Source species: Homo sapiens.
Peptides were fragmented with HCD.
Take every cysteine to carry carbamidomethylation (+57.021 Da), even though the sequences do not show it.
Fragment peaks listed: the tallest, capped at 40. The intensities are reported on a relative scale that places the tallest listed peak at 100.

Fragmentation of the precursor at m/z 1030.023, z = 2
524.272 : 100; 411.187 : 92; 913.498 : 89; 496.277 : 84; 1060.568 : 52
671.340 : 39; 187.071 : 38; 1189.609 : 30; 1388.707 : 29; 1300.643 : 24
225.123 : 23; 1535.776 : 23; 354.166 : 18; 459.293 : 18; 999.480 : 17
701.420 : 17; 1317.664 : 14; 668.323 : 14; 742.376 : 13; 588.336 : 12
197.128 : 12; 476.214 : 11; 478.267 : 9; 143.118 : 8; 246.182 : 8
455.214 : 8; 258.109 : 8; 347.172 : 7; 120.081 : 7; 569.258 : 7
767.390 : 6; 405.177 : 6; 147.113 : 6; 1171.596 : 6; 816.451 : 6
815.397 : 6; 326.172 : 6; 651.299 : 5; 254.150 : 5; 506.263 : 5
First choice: (-17.03)-QLEGIFAQEFPDLENVVK
Conf.: confident, 99%
Modified residues: cyclisation to pyroglutamate on the N-terminus
Monoisotopic mass: 2058.0310 Da
Protein: Deoxyribonuclease-2-alpha (DNASE2, O00115)
Position in protein: 185-202
Species: Homo sapiens
Precursor neutral mass: 2058.031 Da
Fragment ions: 524.272 -> b5 | 411.187 -> b4 | 913.498 -> y8 | 496.277 -> a5 | 1060.568 -> y9 | 671.340 -> b6 | 187.071 -> EG internal | 1189.609 -> y10 | 1388.707 -> y12 | 1300.643 -> y11-NH3 | 225.123 -> b2 | 1535.776 -> y13 | 354.166 -> b3 | 459.293 -> y4 | 999.480 -> b9 | 701.420 -> y6 | 1317.664 -> y11 | 668.323 -> PDLENV internal | 742.376 -> b7 | 588.336 -> y5 | 197.128 -> a2 | 476.214 -> FAQE internal | 246.182 -> y2 | 455.214 -> PDLE internal | 258.109 -> QE internal | 347.172 -> FAQ internal | 120.081 -> immonium F | 569.258 -> PDLEN internal | 405.177 -> QEF internal | 147.113 -> y1 | 1171.596 -> y10-H2O | 816.451 -> y7 | 326.172 -> a3 | 506.263 -> b5-H2O